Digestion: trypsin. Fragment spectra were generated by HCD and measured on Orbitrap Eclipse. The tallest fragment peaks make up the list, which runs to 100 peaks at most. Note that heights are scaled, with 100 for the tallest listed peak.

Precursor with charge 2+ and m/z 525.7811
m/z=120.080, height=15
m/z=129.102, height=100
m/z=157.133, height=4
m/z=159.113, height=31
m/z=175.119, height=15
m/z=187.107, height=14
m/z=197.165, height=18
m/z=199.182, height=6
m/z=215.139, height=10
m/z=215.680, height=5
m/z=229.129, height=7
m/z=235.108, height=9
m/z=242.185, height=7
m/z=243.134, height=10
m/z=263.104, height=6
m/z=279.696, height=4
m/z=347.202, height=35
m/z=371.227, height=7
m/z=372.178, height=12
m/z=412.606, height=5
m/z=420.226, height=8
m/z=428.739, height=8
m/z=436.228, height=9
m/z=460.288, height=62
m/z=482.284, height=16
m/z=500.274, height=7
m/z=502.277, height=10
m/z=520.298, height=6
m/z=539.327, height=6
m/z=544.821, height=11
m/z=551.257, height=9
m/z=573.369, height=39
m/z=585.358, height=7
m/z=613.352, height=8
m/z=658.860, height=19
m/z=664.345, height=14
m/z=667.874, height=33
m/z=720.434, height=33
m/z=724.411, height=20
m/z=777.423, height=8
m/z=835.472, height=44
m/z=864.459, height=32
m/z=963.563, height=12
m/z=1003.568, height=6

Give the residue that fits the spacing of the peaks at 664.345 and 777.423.
Taking the difference yields 113.078, in agreement with leucine or isoleucine (L/I), residue mass 113.084.

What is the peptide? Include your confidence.
  SVSLLDGGFR	0.99

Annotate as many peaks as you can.
175.119 = y1 | 436.228 = y4 | 551.257 = y5 | 664.345 = y6 | 777.423 = y7 | 864.459 = y8 | 187.107 = b2 | 159.113 = a2 | 120.080 = F immonium
Probably co-isolated: KIEEIKDFLLTAR, charge 3, m/z 525.97; its peaks: 242.185 = b2 | 347.202 = y3 | 371.227 = b3 | 460.288 = y4 | 500.274 = b4 | 573.369 = y5 | 613.352 = b5 | 835.472 = y7 | 963.563 = y8